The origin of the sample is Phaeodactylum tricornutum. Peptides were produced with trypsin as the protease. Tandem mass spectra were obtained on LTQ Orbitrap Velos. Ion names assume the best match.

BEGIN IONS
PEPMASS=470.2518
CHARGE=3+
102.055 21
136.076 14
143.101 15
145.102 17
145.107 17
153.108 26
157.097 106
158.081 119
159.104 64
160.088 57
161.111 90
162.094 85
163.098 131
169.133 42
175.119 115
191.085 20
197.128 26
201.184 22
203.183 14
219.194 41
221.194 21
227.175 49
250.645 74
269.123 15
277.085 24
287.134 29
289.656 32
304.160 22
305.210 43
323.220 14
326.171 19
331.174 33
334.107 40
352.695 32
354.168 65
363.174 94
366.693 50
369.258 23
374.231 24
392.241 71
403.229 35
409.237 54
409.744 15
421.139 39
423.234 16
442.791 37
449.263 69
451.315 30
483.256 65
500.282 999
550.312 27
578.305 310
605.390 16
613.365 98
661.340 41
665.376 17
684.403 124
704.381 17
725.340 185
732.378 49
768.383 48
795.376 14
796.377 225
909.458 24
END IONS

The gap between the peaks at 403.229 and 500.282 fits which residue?
The difference is 97.053, which corresponds to proline (P), residue mass 97.053.

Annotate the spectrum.
500.28 [y4], 578.31 [b3], 796.38 [b5], 725.34 [b4], 684.40 [y6], 175.12 [y1], 613.37 [y5], 250.65 [y4(2+)], 392.24 [b1], 449.26 [b2], 483.26 [y4-NH3], 732.38 [b5-CH4SO], 768.38 [a5], 305.21 [whole tag], 169.13 [internal-PV-CO], 661.34 [b4-CH4SO], 334.11 [internal-GEM[Oxidation]], 403.23 [y3], 287.13 [y2-NH3], 550.31 [a3], 197.13 [internal-PV], 277.09 [internal-EM[Oxidation]], 909.46 [b6], 304.16 [y2], 102.06 [imm(E)], 326.17 [internal-PVE]

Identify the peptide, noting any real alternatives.
#1 [iTRAQ8plex]-SGEM[Oxidation]ALPVER: 0.99

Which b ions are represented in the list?
b1, b2, b3, b4, b5 and b6.